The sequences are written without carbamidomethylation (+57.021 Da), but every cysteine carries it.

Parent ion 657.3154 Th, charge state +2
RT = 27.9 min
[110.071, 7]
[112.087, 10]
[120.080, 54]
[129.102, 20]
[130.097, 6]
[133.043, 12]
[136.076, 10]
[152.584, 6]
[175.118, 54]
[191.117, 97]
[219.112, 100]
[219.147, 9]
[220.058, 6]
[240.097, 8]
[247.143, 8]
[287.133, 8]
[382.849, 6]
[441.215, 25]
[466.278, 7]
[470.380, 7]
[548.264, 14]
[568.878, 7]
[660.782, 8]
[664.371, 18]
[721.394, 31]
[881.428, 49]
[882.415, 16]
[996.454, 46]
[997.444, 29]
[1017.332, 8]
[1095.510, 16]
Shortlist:
- AFVDCGPTYKR (prob. 0.99)
Modifications: only the fixed ones
Chemical formula: C58H88N16O17S
Mass error: -5.4 ppm
Bonds covered: 7 of 10
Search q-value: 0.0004
From protein: Large ribosomal subunit protein uL22 (rplV, A0A0K2G9U8)
Position in protein: 75-85
Taxon: Nitrospira moscoviensis
Peak labels: 175.118 [y1 +R]; 466.278 [y3 +YK]; 664.371 [y5 +PT]; 721.394 [y6 +G]; 881.428 [y7 +C]; 441.215 [y7^2+]; 996.454 [y8 +D]; 1095.510 [y9 +V]; 548.264 [y9^2+]; 219.112 [b2 +AF]; 191.117 [a2]; 219.147 [int(FV-28)]; 247.143 [int(FV)]; 112.087 [immonium R-17]; 120.080 [immonium F]; 133.043 [immonium C(cam)]; 136.076 [immonium Y]

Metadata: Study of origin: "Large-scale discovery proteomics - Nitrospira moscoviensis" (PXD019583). The sample was taken from Nitrospira moscoviensis. Sample details: run type: fraction series; strain: M-1; genome: NZ_CP011801.1; material: cells; medium: NOB mineral salts medium with nitrite; setting: membrane bioreactor, steady state; extract: soluble protein fraction, high pH reversed-phase fractionated; fraction: high pH fraction 3. Enzyme: trypsin. The instrument used was Q Exactive.